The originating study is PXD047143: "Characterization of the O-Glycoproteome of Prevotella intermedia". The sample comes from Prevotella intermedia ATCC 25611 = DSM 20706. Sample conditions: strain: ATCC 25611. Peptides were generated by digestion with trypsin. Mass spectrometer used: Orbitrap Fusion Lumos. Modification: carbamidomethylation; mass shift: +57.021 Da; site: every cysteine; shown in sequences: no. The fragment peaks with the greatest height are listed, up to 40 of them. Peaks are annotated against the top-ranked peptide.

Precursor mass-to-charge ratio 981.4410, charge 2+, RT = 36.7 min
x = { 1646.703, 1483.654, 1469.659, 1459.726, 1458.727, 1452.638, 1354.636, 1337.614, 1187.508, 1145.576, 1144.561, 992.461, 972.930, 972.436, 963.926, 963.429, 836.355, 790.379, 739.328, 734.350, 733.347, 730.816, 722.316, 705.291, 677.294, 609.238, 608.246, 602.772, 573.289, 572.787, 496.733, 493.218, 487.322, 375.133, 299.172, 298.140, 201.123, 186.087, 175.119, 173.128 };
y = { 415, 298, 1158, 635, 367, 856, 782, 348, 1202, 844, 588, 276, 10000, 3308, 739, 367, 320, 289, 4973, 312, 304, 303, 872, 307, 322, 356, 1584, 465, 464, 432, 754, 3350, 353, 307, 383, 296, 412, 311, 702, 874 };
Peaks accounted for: y1 +R (175.119) | y4 +SCA (493.218) | y5 +D (608.246) | y7 +LD (836.355) | y8 +R (992.461) | y8²⁺ (496.733) | y10²⁺ +PD (602.772) | y12²⁺ +SW (739.328) | b2 +QG (186.087) | b3 +I (299.172) | b12 (1354.636) | b13 +D (1469.659) | y10-NH3 (1187.508) | y12-NH3²⁺ (730.816) | b12-NH3 (1337.614) | b13-NH3 (1452.638) | precursor-H2O²⁺ (972.436) | precursor-NH3²⁺ (972.930)
Suggested sequence: QGIADSWPDRLDDSCAR [firm, 99%]
Modifications: only the fixed ones | Formula: C80H124N26O30S | Monoisotopic mass: 1960.8697 Da | Backbone bonds with an ion: 9 of 16